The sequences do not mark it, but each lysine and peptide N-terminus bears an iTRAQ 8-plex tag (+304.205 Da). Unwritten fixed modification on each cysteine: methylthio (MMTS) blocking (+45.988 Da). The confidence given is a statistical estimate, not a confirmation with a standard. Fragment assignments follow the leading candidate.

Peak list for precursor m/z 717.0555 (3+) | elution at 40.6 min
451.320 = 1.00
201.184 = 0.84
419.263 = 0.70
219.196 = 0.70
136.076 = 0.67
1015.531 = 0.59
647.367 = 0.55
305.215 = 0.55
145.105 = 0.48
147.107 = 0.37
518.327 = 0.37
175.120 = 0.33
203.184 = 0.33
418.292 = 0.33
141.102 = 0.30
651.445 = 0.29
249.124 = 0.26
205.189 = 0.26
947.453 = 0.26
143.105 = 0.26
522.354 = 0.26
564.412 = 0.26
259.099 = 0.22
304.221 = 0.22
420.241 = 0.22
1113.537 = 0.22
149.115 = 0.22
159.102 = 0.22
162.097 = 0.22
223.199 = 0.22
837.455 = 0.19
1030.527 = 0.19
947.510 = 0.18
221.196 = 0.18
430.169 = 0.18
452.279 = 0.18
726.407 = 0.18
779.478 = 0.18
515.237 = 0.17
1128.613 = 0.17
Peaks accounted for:
m/z 451.32: y1 +K
m/z 564.41: y2 +L
m/z 651.45: y3 +S
m/z 779.48: y4 +Q
m/z 419.26: b1 +N
m/z 518.33: b2 +V
m/z 647.37: b3 +E
m/z 136.08: imm Y
m/z 305.22: intact tag
ID: NVEGQDM[Oxidation]LYQSLK (very strong, 99%)
Modifications: oxidation on M7
Calculated mass: 2148.1346 Da
Error: +4.7 ppm
Explained intensity: 34%
Bonds covered: 7 of 12
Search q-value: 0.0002

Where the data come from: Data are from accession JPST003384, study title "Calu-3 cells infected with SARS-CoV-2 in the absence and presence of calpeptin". The sample material stems from Homo sapiens. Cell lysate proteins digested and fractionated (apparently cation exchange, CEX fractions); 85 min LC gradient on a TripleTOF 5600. Sample conditions: strain: Calu-3; material: cells. The digest was prepared with trypsin. The mass spectrometer was TripleTOF 5600.